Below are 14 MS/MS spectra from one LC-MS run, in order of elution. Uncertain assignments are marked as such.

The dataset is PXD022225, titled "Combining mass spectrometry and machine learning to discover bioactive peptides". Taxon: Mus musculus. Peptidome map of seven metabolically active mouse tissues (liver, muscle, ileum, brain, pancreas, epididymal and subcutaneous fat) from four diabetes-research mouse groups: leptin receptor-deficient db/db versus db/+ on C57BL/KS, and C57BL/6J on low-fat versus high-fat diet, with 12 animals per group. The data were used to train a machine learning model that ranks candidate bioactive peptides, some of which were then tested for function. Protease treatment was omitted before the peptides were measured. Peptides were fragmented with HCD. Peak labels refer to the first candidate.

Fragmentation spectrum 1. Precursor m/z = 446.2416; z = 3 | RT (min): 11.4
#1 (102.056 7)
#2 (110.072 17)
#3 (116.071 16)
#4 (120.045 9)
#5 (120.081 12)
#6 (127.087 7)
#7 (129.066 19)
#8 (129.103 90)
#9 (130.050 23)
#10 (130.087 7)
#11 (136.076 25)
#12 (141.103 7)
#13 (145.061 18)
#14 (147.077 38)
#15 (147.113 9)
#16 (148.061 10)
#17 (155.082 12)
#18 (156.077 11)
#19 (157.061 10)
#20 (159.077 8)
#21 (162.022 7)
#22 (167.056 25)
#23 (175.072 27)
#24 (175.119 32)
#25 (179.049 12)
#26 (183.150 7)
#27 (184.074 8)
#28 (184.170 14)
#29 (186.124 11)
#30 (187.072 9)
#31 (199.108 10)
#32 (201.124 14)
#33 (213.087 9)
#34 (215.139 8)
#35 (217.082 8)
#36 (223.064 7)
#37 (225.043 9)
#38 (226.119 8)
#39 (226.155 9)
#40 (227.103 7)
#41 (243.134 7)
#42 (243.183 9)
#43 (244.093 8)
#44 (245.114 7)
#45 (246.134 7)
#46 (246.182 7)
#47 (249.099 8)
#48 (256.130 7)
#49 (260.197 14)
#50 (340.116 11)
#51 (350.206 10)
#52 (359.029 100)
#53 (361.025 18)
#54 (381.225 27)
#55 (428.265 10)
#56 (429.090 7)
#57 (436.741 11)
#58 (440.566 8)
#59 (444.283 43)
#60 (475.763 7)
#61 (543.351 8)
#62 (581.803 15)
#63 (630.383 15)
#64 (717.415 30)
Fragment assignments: none
First choice: unidentified

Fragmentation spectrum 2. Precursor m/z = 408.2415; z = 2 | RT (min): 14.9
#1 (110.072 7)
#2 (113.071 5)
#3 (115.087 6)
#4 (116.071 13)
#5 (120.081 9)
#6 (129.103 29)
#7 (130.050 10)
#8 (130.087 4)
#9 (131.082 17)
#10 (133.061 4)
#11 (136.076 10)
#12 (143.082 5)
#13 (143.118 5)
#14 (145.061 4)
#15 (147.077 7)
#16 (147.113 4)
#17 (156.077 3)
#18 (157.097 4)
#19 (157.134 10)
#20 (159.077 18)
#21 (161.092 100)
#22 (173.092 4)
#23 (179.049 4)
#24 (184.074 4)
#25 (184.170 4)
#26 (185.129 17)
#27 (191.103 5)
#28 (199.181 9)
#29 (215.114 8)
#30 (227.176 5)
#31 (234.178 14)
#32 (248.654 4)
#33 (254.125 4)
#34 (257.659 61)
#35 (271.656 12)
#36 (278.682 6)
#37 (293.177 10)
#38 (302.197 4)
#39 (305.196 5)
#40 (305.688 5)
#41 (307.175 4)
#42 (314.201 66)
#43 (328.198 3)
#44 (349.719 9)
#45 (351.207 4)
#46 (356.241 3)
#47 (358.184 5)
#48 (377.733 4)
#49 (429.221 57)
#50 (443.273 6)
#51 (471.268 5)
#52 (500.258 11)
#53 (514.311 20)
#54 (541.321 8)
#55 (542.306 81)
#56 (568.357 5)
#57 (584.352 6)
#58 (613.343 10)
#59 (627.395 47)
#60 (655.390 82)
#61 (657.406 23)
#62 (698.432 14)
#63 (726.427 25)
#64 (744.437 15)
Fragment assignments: 161.092 -> y2 +AA; 657.406 -> y6; 744.437 -> y7 +S; 159.077 -> b2 +AS; 429.221 -> b4 +NR; 215.114 -> b4++; 542.306 -> b5 +I; 271.656 -> b5++; 655.390 -> b6 +I; 328.198 -> b6++; 726.427 -> b7 +A; 143.082 -> y2-H2O; 131.082 -> a2; 514.311 -> a5; 627.395 -> a6; 698.432 -> a7; 157.134 -> int(IA-CO); 185.129 -> int(IA); 199.181 -> int(II-CO); 227.176 -> int(II); 358.184 -> int(SNR); 471.268 -> int(SNRI)
First choice: ASNRIIAA
Conf.: good, 95%
Lower-ranked matches: none in contention
Molecular formula: C34H62N12O11; Bonds covered: 6 of 7; Residues the ladder does not order: N3-R4

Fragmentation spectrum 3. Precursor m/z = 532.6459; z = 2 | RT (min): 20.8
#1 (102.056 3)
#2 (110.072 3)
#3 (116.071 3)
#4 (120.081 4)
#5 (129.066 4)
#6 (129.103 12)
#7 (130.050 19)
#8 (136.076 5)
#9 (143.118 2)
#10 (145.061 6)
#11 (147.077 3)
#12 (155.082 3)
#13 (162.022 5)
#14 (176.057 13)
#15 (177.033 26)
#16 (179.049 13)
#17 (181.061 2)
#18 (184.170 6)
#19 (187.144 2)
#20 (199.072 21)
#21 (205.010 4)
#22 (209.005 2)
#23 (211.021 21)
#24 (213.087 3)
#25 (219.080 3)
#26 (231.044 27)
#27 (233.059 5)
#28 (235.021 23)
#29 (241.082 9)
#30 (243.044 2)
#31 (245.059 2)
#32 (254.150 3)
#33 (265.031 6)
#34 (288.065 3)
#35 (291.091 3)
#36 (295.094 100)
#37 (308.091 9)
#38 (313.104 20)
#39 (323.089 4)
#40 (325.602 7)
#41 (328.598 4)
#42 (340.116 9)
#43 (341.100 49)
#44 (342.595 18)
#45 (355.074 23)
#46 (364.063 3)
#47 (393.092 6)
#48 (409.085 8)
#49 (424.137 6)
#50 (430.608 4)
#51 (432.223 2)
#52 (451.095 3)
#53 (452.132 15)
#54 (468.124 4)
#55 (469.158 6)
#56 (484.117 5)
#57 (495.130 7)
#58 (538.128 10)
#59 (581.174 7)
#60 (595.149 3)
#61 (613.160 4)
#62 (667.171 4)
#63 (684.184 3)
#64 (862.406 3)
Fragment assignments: none
First choice: no confident match

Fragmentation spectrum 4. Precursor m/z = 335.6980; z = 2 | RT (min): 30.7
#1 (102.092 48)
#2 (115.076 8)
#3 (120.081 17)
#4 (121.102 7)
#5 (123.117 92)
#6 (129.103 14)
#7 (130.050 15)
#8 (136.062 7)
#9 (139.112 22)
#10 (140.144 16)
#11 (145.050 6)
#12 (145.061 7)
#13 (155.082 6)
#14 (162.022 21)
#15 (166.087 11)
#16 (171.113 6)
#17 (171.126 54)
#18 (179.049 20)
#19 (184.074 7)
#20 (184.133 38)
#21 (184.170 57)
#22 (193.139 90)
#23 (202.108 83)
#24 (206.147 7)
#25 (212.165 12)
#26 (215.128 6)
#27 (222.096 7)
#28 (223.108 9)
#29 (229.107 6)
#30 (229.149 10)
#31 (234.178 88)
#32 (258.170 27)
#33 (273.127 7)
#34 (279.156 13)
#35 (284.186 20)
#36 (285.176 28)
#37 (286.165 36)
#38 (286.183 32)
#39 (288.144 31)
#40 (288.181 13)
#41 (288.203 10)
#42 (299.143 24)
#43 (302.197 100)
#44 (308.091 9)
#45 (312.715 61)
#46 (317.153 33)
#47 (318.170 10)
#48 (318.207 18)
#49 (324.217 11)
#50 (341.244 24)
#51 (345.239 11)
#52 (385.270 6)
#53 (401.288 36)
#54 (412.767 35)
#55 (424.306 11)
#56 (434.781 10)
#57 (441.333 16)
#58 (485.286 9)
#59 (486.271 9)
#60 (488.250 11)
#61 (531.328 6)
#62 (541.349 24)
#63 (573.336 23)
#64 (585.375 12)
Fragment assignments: none
First choice: unassigned

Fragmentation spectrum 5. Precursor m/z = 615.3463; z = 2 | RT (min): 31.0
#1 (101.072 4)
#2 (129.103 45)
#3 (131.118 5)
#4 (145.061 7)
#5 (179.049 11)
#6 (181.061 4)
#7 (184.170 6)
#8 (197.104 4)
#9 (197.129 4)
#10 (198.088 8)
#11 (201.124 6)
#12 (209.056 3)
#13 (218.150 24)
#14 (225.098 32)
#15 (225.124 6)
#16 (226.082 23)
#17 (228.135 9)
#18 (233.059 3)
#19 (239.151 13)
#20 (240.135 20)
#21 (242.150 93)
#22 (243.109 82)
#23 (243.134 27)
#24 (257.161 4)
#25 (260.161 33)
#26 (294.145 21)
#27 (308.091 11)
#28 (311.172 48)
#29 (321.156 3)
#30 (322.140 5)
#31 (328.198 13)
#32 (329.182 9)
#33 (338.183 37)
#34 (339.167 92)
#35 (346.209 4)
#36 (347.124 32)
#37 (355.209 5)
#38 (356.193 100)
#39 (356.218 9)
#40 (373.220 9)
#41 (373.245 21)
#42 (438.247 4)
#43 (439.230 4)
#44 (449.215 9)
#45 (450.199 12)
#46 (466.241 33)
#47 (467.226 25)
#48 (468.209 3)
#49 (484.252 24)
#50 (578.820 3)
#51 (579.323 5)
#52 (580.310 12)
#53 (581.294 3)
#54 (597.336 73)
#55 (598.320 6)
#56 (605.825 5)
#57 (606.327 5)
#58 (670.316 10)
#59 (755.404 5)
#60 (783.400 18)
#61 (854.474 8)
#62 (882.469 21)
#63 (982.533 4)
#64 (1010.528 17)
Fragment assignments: none
First choice: no peptide assigned

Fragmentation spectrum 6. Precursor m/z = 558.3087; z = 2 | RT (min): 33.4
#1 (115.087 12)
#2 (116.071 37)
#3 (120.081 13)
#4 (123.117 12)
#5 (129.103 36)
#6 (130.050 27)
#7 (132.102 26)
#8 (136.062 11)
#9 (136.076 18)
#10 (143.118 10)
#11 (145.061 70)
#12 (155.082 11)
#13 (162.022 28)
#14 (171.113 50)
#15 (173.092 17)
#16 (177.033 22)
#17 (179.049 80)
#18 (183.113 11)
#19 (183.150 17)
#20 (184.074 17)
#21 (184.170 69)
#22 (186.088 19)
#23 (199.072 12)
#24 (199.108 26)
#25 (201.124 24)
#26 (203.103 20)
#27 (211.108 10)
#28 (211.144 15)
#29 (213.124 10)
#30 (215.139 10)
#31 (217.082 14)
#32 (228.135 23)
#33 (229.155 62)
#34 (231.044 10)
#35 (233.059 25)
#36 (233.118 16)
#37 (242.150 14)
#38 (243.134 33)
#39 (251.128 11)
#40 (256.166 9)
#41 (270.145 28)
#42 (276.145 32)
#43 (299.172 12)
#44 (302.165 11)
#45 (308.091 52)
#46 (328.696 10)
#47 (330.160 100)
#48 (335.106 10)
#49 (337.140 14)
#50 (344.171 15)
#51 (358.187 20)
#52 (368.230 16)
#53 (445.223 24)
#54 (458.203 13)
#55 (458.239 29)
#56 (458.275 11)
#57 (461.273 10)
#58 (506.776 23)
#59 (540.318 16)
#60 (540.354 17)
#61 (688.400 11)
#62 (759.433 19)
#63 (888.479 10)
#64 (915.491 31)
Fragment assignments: 461.273 -> y4; 688.400 -> y6 +NL; 759.433 -> y7 +A; 888.479 -> y8 +E; 228.135 -> b2 +LN; 129.103 -> y1-H2O; 211.108 -> b2-NH3
First choice: LNEANLSNLK
Conf.: fair, 80%
Lower-ranked matches: something unlisted - speculative, 20%

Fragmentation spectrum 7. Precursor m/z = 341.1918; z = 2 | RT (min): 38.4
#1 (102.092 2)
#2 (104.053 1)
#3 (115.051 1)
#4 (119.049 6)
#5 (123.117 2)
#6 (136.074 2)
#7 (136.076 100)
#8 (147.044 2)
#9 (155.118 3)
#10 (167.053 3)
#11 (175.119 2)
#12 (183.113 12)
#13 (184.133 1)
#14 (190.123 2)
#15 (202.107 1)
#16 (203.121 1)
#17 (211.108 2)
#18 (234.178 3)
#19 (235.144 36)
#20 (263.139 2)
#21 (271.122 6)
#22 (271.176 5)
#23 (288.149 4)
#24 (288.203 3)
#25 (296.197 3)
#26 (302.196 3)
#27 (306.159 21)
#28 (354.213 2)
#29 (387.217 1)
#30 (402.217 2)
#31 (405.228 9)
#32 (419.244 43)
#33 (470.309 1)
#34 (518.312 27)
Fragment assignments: none
First choice: no confident match

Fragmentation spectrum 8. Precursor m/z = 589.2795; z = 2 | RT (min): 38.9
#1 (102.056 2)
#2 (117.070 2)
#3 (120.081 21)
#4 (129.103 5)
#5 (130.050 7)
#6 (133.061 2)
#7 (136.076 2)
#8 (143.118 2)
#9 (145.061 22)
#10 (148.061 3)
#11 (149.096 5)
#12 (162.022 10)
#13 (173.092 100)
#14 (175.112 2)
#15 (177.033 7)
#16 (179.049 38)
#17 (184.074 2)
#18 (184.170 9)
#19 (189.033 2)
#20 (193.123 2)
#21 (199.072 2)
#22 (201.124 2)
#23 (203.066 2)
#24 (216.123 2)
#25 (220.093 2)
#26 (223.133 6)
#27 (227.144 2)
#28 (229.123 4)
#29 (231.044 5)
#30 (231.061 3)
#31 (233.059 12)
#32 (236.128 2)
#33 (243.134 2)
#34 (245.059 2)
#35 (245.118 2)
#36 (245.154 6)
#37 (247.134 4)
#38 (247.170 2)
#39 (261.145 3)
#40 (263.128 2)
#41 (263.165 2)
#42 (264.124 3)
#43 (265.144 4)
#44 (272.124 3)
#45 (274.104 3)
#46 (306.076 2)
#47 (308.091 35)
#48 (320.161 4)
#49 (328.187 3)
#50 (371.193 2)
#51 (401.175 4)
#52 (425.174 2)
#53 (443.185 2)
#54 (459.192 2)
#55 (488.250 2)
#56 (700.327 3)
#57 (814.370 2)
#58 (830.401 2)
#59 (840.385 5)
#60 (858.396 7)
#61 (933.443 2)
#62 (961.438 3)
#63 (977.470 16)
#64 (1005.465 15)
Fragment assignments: 173.092 -> y2 +PG; 320.161 -> y3 +F; 231.061 -> b2 +DD; 700.327 -> b6; 858.396 -> b8 +GT; 1005.465 -> b9 +F; 840.385 -> b8-H2O; 203.066 -> a2; 830.401 -> a8; 977.470 -> a9; 371.193 -> int(IAEG); 102.056 -> immonium E; 120.081 -> immonium F
First choice: DDRIAEGTFPG
Conf.: fair, 70%
Lower-ranked matches: something unlisted - speculative, 30%

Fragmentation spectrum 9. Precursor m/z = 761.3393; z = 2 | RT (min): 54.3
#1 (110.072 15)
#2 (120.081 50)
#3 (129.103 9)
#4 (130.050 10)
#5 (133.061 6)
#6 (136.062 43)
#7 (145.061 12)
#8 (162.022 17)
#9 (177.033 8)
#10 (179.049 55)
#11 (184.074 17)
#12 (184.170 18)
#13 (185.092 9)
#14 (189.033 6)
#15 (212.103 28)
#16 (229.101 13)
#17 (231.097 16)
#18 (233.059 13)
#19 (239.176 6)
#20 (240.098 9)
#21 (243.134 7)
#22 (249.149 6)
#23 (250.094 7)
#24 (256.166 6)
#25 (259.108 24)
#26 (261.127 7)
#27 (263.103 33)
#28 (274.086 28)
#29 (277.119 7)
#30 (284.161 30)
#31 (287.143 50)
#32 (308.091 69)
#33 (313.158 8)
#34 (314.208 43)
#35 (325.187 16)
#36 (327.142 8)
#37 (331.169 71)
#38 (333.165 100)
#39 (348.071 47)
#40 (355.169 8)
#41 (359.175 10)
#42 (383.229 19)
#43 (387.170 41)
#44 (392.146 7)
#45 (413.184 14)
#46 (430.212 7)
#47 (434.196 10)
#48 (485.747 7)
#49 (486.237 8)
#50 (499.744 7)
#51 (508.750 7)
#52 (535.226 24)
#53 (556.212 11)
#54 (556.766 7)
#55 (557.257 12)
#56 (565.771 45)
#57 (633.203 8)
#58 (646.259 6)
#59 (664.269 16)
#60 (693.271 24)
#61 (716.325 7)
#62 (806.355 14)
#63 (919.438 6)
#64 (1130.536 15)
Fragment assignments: none
First choice: unidentified

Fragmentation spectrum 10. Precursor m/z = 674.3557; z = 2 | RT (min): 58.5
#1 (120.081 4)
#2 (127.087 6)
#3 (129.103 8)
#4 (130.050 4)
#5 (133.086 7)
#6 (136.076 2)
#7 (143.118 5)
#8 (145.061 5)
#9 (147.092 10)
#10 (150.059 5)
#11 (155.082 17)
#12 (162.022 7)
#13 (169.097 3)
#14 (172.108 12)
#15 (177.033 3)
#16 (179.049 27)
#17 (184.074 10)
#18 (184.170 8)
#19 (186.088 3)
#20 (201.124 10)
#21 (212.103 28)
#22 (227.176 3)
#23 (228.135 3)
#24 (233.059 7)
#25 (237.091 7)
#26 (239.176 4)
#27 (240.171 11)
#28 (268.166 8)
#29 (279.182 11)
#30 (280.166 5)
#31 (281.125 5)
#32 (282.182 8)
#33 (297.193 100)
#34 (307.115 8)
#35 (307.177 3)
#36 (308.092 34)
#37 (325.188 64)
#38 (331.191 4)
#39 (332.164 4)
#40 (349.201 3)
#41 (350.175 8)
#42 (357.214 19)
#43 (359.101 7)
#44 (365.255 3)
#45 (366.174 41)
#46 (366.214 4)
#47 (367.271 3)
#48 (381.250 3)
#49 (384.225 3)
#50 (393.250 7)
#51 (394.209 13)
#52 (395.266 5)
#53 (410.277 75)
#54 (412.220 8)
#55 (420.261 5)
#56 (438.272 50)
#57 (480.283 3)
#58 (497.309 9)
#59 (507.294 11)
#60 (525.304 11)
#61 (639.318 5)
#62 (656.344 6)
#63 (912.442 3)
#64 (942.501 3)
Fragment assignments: 169.097 -> b2 +AP; 268.166 -> b3 +V; 325.188 -> b4 +G; 438.272 -> b5 +I; 525.304 -> b6 +S; 201.124 -> y2-H2O; 307.177 -> b4-H2O; 420.261 -> b5-H2O; 507.294 -> b6-H2O; 240.171 -> a3; 297.193 -> a4; 410.277 -> a5; 497.309 -> a6; 332.164 -> int(MIS); 357.214 -> int(VGIS)
First choice: APVGISTAMGMISL
Conf.: fair, 75%
Lower-ranked matches: something unlisted - speculative, 25%

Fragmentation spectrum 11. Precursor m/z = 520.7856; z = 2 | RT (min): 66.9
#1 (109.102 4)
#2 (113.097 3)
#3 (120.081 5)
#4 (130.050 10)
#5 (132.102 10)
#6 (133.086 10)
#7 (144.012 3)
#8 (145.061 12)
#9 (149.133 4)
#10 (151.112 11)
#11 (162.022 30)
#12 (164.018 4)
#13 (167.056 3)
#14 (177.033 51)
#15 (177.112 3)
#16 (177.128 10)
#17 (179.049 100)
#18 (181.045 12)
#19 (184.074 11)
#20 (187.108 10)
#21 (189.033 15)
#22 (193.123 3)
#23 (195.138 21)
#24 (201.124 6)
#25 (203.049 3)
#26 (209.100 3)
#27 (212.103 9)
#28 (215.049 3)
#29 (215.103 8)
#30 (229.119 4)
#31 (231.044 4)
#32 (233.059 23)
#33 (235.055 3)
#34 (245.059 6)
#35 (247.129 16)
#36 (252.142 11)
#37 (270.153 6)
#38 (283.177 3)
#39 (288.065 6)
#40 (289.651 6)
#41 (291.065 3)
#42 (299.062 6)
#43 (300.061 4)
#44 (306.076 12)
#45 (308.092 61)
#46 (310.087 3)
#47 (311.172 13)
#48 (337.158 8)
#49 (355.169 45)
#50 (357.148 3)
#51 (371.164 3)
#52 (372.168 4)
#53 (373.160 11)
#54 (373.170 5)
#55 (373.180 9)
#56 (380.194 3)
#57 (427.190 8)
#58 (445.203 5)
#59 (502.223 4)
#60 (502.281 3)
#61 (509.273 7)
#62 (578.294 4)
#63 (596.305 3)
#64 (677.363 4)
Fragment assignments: 132.102 -> y1 +L; 247.129 -> y2 +D; 509.273 -> b5; 596.305 -> b6 +S; 229.119 -> y2-H2O; 578.294 -> b6-H2O; 677.363 -> b7-H2O
First choice: PTPNVSVVDL
Conf.: fair, 80%
Lower-ranked matches: something unlisted - speculative, 20%

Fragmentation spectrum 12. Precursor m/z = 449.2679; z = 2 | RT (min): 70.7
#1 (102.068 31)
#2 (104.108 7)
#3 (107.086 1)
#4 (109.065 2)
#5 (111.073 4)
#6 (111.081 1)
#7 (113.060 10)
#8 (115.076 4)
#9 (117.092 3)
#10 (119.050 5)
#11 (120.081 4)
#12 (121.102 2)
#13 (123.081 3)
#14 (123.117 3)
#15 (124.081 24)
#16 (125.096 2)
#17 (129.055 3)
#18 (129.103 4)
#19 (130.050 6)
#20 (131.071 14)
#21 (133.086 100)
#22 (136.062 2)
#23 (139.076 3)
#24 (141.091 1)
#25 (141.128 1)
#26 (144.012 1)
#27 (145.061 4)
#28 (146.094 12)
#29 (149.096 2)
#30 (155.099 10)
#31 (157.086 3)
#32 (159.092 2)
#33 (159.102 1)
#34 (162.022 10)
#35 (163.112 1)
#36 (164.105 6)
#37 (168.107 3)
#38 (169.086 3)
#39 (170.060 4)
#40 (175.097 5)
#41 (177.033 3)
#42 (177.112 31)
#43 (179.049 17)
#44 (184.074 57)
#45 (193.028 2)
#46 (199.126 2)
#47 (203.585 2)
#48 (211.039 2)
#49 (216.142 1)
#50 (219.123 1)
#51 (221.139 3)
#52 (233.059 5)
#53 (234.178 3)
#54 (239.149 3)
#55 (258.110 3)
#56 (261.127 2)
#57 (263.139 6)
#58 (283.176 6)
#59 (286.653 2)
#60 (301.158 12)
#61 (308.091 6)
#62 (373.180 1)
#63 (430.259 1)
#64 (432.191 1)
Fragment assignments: none
First choice: unassigned

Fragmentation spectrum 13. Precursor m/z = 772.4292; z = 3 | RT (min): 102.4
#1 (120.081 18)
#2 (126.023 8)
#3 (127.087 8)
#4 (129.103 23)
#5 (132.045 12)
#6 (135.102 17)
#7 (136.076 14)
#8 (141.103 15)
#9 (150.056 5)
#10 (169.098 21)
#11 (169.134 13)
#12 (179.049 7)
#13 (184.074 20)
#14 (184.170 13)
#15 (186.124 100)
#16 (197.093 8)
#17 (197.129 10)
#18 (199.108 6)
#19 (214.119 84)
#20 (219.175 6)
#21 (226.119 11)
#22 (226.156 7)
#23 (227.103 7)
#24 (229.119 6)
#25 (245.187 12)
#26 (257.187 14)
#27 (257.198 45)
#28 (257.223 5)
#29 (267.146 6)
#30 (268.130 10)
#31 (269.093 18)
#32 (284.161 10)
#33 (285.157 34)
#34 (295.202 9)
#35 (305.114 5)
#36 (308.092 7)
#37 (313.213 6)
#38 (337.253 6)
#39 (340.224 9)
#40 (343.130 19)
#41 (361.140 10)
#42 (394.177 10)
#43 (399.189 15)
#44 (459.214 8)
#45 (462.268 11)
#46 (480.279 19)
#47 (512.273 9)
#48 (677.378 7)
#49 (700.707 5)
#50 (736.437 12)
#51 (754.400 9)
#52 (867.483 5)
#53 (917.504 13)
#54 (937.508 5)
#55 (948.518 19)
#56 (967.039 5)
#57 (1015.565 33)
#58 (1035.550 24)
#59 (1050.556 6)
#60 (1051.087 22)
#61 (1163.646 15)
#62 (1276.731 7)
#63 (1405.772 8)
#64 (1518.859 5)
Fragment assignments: none
First choice: not identified

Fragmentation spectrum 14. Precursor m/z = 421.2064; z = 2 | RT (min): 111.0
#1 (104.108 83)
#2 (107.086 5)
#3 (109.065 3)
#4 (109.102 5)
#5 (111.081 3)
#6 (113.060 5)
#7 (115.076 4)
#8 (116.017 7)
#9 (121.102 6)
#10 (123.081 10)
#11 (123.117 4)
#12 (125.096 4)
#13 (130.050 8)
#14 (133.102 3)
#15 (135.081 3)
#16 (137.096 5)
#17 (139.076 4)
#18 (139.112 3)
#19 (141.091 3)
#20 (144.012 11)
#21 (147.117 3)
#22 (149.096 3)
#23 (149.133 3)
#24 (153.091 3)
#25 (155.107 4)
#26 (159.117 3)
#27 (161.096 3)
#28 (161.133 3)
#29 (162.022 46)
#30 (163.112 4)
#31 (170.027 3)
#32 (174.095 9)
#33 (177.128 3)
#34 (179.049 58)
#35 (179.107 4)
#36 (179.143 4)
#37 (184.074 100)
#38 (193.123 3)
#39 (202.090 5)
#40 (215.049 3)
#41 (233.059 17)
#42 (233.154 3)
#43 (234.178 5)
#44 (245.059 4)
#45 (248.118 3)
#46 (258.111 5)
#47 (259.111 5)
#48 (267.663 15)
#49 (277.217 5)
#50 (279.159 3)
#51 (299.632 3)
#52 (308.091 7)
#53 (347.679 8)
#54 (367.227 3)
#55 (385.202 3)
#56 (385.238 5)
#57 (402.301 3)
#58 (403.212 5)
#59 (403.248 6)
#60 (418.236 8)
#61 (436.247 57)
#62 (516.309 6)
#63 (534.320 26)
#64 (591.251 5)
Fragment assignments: none
First choice: unknown